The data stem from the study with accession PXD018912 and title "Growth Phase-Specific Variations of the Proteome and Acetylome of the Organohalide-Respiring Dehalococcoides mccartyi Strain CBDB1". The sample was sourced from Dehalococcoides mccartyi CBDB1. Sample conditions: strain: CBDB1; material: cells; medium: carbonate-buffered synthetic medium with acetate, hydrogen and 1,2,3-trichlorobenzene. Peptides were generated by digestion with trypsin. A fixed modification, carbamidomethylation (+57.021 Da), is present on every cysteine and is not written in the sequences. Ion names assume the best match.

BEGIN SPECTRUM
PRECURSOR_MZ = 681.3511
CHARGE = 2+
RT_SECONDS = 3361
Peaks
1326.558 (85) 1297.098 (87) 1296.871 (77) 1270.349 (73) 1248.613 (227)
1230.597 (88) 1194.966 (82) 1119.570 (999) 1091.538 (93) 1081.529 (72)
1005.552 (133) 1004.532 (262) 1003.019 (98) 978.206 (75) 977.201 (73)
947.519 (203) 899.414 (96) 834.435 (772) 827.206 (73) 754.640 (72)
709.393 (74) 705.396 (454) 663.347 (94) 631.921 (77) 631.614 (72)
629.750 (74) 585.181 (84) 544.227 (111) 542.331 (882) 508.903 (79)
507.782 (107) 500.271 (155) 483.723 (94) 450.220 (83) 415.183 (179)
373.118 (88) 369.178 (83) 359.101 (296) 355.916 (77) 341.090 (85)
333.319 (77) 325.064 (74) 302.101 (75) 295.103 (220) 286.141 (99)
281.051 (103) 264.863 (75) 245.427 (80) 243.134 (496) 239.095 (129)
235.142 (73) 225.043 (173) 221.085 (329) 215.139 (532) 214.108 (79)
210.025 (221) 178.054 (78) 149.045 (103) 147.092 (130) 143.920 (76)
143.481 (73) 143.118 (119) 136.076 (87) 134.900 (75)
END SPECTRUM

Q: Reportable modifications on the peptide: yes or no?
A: No, none to report.

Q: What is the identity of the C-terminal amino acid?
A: Lysine, written K.

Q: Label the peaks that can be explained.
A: [(542.33, "y5"), (705.40, "y6"), (834.44, "y7"), (947.52, "y8"), (1004.53, "y9"), (1119.57, "y10"), (1248.61, "y11"), (243.13, "b2"), (415.18, "b4"), (1230.60, "y11-H2O"), (899.41, "b8-H2O"), (215.14, "a2"), (286.14, "internal DGL"), (302.10, "internal EDG"), (136.08, "immonium Y")]

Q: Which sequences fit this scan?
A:
1) IEDGLEYPGQIK	firm, 99%

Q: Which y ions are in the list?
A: y5, y6, y7, y8, y9, y10 and y11.

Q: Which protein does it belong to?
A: Ribonuclease Y (rny, Q3ZW82), residues 502 to 513.